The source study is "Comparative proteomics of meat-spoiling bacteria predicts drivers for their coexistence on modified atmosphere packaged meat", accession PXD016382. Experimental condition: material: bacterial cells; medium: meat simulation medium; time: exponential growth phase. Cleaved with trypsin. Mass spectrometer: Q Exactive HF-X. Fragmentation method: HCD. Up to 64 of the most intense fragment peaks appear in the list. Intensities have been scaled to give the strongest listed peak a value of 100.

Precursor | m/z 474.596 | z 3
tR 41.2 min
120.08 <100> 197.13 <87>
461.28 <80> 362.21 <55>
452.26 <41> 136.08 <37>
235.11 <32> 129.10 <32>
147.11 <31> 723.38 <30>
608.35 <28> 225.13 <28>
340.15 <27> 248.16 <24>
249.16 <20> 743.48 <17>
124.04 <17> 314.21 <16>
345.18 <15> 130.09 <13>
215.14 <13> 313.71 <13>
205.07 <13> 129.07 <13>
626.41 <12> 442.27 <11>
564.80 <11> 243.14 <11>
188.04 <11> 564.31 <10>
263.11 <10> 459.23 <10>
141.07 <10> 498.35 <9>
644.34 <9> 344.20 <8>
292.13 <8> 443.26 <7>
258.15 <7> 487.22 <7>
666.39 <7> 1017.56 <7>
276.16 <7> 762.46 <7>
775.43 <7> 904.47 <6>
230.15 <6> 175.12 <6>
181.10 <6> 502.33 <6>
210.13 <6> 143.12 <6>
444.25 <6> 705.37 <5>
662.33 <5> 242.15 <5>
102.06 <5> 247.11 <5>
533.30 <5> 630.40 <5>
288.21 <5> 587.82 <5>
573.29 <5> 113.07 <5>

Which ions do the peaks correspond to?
{"y1 +K": 147.11, "y2 +E": 276.16, "y4 +EK": 533.30, "y6 +LE": 775.43, "y7 +E": 904.47, "y8 +L": 1017.56, "y1-H2O": 129.10, "y1-NH3": 130.09, "y2-H2O": 258.15, "y9-H2O²⁺": 564.31, "b9-H2O²⁺": 564.80, "a2": 249.16, "Imm-E": 102.06, "Imm-Y": 136.08}

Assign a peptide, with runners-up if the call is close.
* LYQLELEEKEK	very high

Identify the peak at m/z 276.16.
m/z 276.16 is labelled y2, which refers to the last 2 residues (EK), charge 1+.

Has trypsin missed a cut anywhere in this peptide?
1: after K9.